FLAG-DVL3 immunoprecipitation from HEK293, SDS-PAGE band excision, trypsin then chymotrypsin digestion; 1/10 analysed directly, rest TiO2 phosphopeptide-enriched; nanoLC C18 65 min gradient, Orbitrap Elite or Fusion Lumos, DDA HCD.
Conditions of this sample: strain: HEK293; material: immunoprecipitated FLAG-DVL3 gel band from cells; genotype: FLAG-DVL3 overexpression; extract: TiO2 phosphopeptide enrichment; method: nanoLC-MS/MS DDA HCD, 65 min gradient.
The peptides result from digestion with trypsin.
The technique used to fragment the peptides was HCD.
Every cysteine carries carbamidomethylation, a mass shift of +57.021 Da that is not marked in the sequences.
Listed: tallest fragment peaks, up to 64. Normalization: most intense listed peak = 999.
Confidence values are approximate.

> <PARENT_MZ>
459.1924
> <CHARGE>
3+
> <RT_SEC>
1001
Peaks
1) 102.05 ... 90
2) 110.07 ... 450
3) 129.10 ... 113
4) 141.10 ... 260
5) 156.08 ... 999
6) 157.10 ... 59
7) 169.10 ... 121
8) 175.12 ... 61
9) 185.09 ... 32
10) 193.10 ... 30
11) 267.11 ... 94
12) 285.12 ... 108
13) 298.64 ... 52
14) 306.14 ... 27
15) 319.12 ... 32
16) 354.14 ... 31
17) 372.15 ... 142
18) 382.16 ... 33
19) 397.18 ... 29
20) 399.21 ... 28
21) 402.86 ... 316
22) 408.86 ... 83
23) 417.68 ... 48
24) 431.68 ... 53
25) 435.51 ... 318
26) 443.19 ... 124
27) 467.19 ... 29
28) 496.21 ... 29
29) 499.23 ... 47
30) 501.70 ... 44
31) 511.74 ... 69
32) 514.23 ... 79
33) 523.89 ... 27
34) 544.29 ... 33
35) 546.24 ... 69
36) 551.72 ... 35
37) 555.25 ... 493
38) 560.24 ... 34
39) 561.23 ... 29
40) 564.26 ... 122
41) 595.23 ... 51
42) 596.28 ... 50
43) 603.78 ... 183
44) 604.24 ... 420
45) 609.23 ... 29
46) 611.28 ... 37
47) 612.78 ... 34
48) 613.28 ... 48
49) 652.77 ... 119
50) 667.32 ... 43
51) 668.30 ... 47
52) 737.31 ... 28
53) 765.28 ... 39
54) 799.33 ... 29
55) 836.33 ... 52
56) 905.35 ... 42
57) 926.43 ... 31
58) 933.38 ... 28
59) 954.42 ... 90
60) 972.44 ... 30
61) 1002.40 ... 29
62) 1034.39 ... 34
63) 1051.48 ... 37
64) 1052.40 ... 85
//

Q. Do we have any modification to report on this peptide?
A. Yes. On the peptide: phosphorylation on S6.

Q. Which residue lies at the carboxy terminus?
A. Residue: histidine (H).

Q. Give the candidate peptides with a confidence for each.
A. APSERS[Phospho]GPAASEH (0.98)

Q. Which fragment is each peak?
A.
| m/z | ion |
|---|---|
| 156.08 | y1+ |
| 285.12 | y2+ |
| 372.15 | y3+ |
| 443.19 | y4+ |
| 514.23 | y5+ |
| 611.28 | y6+ |
| 306.14 | y6++ |
| 668.30 | y7+ |
| 496.21 | y9++ |
| 604.24 | y11++ |
| 652.77 | y12++ |
| 435.51 | y12+++ |
| 169.10 | b2+ |
| 431.68 | b8++ |
| 933.38 | b9+ |
| 467.19 | b9++ |
| 267.11 | y2-H2O+ |
| 354.14 | y3-H2O+ |
| 737.31 | y8-H3PO4+ |
| 511.74 | y10-H3PO4++ |
| 551.72 | y10-H2O++ |
| 555.25 | y11-H3PO4++ |
| 603.78 | y12-H3PO4++ |
| 667.32 | b7-H3PO4+ |
| 141.10 | a2+ |
| 157.10 | internal-PS-CO |
| 185.09 | internal-PS |
| 102.05 | immonium E |
| 110.07 | immonium H |